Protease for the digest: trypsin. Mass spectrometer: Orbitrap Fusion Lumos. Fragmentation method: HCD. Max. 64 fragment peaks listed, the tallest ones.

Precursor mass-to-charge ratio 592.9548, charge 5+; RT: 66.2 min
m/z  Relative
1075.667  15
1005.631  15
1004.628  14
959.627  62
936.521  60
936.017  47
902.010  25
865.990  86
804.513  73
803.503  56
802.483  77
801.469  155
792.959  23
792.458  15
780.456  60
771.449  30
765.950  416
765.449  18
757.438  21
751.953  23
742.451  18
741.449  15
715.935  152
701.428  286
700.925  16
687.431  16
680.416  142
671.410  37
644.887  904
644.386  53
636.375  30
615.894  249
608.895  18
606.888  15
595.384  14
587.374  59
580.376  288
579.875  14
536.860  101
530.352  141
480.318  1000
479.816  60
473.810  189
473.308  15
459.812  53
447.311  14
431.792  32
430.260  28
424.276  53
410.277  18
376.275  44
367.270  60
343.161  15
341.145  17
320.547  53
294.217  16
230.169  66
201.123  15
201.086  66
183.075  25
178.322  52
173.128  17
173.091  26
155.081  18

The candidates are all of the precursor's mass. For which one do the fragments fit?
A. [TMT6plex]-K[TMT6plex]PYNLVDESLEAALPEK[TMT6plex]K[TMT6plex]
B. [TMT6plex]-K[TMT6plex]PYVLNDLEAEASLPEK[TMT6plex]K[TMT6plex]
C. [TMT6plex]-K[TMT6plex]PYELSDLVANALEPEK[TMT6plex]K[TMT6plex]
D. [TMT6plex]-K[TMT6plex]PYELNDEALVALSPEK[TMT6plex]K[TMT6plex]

The answer is B. b and y ions that find a matching peak: 11 for A, 22 for B, 8 for C and 11 for D.

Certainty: 0.99
What each peak is:
m/z 173.091: int. EA-CO
m/z 173.128: int. SL-CO
m/z 183.075: int. EA-H2O
m/z 201.086: int. EA
m/z 201.123: int. SL
m/z 230.169: intact tag
m/z 294.217: b1++
m/z 320.547: y4+++
m/z 343.161: int. LND
m/z 367.270: y2++
m/z 376.275: y1
m/z 424.276: b3++
m/z 431.792: y3++
m/z 473.810: b4++
m/z 480.318: y4++
m/z 530.352: b5++
m/z 536.860: y5++
m/z 580.376: y6++
m/z 587.374: b6++
m/z 606.888: y7-H2O++
m/z 615.894: y7++
m/z 636.375: b7-NH3++
m/z 644.887: b7++
m/z 671.410: y8-H2O++
m/z 680.416: y8++
m/z 701.428: b8++
m/z 715.935: y9++
m/z 757.438: b9-NH3++
m/z 765.950: b9++
m/z 771.449: y10-H2O++
m/z 780.456: y10++
m/z 792.458: b10-H2O++
m/z 792.959: b10-NH3++
m/z 801.469: b10++
m/z 865.990: b11++
m/z 936.017: b13-H2O++
m/z 936.521: b13-H2O++ isotope
m/z 959.627: y4